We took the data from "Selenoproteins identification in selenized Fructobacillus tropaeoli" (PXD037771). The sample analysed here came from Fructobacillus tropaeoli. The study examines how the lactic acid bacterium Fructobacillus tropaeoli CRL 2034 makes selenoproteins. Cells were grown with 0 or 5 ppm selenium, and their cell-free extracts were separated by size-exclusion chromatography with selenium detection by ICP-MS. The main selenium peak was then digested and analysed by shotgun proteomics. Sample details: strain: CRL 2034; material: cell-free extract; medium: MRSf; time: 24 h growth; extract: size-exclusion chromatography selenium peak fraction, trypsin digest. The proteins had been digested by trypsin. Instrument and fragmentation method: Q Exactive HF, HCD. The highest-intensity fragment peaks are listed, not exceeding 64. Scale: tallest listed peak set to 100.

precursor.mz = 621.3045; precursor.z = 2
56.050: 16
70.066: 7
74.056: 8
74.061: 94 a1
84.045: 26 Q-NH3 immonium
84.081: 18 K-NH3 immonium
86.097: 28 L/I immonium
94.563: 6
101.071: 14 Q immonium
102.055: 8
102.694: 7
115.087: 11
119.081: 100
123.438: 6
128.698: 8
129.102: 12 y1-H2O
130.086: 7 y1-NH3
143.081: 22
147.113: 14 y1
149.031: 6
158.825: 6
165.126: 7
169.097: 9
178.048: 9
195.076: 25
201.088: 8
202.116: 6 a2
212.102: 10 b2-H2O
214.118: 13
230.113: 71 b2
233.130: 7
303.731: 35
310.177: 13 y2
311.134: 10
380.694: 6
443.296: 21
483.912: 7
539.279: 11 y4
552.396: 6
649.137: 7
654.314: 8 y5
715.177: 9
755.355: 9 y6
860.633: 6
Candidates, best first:
  TQSGLTDTQYK, probability 0.99
Mods: none
Chemical formula: C52H84N14O21
Calculated mass: 1240.5935 Da
Intensity explained: 46%
Backbone bonds with an ion: 6 of 10
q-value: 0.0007
From protein: Foldase protein PrsA (prsA, A0ABM9MS24)
Protein positions: 98-108
Neutral mass: 1240.594 Da
Specificity: one end was not made by the enzyme